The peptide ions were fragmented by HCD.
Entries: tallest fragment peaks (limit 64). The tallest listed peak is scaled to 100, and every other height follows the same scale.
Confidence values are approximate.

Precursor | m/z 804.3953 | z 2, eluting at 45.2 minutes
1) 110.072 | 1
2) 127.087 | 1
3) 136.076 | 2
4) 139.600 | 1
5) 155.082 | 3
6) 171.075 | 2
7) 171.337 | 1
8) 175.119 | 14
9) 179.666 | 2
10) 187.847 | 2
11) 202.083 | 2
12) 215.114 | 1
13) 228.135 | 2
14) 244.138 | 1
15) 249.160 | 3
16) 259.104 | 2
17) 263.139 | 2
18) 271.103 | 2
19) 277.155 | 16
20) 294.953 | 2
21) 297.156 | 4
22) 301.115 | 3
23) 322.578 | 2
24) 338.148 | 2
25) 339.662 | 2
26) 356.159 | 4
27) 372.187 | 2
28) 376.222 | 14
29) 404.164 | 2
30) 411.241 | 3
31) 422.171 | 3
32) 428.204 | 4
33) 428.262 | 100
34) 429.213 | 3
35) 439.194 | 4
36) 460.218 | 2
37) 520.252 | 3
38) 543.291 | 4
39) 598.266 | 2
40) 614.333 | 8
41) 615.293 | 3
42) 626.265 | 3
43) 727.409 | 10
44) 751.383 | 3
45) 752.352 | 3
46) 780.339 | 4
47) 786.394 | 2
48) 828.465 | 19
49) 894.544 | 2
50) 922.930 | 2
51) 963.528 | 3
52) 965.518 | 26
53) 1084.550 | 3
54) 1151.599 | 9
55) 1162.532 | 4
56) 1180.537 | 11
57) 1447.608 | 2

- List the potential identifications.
  PGSNTWHTLADGPVR
Match confidence: 0.90

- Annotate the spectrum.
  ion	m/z
immonium H	110.072
a2	127.087
b2	155.082
y1	175.119
int(SN)	202.083
int(GSN)	259.104
b4-18	338.148
b4	356.159
y4-17	411.241
y4	428.262
b5-18	439.194
y5	543.291
y6	614.333
b6-17	626.265
y7	727.409
a7	752.352
b7	780.339
y8	828.465
y9	965.518
y10	1151.599
b11-18	1162.532
b11	1180.537